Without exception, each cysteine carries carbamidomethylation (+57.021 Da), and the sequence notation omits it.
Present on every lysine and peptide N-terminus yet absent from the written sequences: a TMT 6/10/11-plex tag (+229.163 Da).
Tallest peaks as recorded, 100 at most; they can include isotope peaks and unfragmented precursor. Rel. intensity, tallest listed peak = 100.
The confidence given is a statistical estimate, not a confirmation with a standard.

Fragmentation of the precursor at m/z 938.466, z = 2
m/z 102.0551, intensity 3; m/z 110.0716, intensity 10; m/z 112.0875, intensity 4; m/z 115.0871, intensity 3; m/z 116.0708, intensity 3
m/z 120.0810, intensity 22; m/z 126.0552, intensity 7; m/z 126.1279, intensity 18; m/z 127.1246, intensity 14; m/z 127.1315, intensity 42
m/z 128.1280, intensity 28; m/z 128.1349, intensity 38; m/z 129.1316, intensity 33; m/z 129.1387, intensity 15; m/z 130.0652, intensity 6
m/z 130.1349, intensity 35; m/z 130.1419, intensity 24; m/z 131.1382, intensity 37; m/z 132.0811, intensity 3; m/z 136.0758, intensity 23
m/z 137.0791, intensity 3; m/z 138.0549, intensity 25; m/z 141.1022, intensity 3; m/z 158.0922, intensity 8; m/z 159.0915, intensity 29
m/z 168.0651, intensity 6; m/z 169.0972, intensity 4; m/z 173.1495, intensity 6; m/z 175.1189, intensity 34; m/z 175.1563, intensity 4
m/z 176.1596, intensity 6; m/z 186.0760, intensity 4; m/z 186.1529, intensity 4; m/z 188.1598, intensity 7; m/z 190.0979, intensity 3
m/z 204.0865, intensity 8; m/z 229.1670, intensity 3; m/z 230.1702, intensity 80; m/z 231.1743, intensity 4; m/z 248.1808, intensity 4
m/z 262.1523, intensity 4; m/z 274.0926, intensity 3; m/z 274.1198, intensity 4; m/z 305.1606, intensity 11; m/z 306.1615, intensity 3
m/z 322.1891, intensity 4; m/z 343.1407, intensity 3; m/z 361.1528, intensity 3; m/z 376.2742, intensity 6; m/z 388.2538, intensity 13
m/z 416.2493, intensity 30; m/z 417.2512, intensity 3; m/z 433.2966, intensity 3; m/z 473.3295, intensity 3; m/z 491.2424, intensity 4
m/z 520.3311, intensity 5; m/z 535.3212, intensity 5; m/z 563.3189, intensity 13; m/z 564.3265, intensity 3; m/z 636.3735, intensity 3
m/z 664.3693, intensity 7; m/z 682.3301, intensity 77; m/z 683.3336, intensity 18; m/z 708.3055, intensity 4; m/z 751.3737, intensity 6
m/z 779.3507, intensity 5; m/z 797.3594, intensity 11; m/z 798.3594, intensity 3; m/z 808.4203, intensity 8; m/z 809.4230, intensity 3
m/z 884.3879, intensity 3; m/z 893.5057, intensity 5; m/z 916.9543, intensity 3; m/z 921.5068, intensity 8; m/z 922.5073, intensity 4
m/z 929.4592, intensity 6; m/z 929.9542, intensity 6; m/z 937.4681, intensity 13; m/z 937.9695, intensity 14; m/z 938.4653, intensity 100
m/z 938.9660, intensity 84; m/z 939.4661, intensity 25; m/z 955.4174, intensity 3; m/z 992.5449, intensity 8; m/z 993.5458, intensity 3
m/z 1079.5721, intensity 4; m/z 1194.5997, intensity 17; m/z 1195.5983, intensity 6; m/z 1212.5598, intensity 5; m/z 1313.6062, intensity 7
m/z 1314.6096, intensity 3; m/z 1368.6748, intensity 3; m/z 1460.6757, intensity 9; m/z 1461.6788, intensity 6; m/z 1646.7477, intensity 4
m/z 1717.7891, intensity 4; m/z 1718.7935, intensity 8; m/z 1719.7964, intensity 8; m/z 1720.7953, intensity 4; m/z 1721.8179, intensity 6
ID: WFTSGLASN(deam)SSWFR (very high)
Elemental formula: C85[13C]4H123N20[15N]O24; Calculated mass: 1874.9154 Da; Intensity explained: 80%; Backbone bonds with an ion: 11 of 13; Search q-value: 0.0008; Measured neutral mass: 1874.917 Da; Order not shown by the fragments: S4-G5
Annotation: 175.1189 is y1 +R | 322.1891 is y2 +F | 682.3301 is y5 +SSW | 797.3594 is y6 +N(deam) | 884.3879 is y7 +S | 955.4174 is y8 +A | 1212.5598 is y11 +SGL | 1313.6062 is y12 +T | 1460.6757 is y13 +F | 416.2493 is b1 +W | 563.3189 is b2 +F | 664.3693 is b3 +T | 808.4203 is b5 +SG | 921.5068 is b6 +L | 992.5449 is b7 +A | 1079.5721 is b8 +S | 1194.5997 is b9 +N(deam) | 1368.6748 is b11 +SS | 158.0922 is y1-NH3 | 305.1606 is y2-NH3 | 491.2424 is y3-NH3 | 779.3507 is y6-H2O | 388.2538 is a1 | 535.3212 is a2 | 636.3735 is a3 | 893.5057 is a6 | 929.4592 is precursor-H2O^2 | 938.4653 is precursor^2 | 274.1198 is int. SW | 343.1407 is int. SSW-H2O | 361.1528 is int. SSW | 112.0875 is imm R-NH3 | 120.0810 is imm F | 159.0915 is imm W | 230.1702 is cleaved tag | 126.1279 is reporter | 127.1246 is reporter | 127.1315 is reporter | 128.1280 is reporter | 128.1349 is reporter | 129.1316 is reporter | 129.1387 is reporter | 130.1349 is reporter | 130.1419 is reporter | 131.1382 is reporter | 231.1743 is cleaved tag 13C | 306.1615 is y2-NH3 13C | 417.2512 is b1 13C | 564.3265 is b2 13C | 683.3336 is y5 13C | 798.3594 is y6 13C | 809.4230 is b5 13C | 922.5073 is b6 13C | 929.9542 is precursor-H2O^2 13C | 938.9660 is precursor^2 13C | 939.4661 is precursor^2 13C2 | 993.5458 is b7 13C | 1195.5983 is b9 13C | 1314.6096 is y12 13C | 1461.6788 is y13 13C

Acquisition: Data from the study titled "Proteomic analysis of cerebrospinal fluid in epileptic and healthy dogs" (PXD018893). The sample material stems from Canis lupus familiaris. CSF proteins (35 µg) reduced, alkylated, acetone-precipitated, trypsin-digested, TMT sixplex labelled with pooled internal standard; nanoLC on 50 cm PepMap C18, 120 min gradient, Q Exactive Plus positive mode DDA Top8 with HCD. Conditions of this sample: material: cerebrospinal fluid. Peptides were generated by digestion with trypsin. Measurements were performed with Q Exactive Plus as the instrument.